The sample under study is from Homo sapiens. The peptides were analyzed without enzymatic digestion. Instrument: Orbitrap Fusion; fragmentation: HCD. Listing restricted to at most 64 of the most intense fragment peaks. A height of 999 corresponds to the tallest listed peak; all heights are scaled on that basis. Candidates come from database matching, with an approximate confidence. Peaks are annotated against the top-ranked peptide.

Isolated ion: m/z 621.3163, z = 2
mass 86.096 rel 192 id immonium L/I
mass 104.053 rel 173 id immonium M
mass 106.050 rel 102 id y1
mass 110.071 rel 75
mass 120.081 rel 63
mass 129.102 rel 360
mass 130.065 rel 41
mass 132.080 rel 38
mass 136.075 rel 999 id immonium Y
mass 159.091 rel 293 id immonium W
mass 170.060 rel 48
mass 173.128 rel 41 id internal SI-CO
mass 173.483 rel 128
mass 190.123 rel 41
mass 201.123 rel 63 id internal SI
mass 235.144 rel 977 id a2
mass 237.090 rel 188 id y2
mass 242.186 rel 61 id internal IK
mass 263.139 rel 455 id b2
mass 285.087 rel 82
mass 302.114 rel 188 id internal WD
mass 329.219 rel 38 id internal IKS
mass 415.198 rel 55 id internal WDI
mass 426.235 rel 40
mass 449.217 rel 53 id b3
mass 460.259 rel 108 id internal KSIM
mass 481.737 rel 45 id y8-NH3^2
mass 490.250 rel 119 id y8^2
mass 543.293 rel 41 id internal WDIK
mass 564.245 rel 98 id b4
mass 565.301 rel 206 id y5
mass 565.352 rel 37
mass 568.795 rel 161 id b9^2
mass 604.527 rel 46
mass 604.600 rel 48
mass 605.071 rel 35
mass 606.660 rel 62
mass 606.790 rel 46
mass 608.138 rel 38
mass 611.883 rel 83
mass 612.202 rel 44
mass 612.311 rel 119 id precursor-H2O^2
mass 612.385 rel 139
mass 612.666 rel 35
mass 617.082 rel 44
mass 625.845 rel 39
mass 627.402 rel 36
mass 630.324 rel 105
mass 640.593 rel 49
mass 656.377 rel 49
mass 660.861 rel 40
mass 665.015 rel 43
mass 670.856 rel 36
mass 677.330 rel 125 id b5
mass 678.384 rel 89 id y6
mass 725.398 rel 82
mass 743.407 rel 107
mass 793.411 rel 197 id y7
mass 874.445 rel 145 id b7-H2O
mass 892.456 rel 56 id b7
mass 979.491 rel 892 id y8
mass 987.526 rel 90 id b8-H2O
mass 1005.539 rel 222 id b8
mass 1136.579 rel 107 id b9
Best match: YVWDIKSIMS - 0.99
Chemical formula: C58H88N12O16S
Calculated mass: 1240.6162 Da
Precursor error: +1.5 ppm
Intensity explained: 76%
Measured neutral mass: 1240.618 Da